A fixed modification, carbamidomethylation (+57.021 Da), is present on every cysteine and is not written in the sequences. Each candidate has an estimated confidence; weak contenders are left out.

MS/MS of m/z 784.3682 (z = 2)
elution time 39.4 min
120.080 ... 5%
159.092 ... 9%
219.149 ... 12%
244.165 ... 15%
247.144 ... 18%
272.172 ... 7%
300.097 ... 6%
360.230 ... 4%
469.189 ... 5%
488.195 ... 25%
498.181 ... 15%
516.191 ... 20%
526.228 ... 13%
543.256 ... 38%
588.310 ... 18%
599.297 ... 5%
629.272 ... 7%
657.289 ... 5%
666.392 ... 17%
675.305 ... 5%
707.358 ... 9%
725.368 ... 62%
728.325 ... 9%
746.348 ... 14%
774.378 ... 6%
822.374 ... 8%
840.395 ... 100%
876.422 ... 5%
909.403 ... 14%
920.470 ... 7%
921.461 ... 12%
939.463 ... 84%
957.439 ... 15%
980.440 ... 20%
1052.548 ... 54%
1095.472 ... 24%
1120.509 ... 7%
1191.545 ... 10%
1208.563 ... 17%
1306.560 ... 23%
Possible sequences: {"[-17.0265]-QMSWLVDHTTNPR": "confident"}
Modifications: cyclisation to pyroglutamate on the N-terminus | Monoisotopic mass: 1566.7249 Da | Matched intensity: 56% | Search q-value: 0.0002 | Neutral mass: 1566.722 Da
Peaks accounted for: 272.172 (y2+); 588.310 (y5+); 725.368 (y6+); 840.395 (y7+); 939.463 (y8+); 1052.548 (y9+); 516.191 (b4+); 629.272 (b5+); 707.358 (y6-H2O+); 921.461 (y8-H2O+); 498.181 (b4-H2O+); 488.195 (a4+); 159.092 (imm. W)

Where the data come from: The sample material stems from Polytomella sp. SAG 198.80. The sample: strain: SAG 198.80; material: cells; medium: HBP medium with butyrate (1 gC/L); time: exponential growth phase. Proteins were proteolysed with trypsin. Which instrument? Q Exactive HF.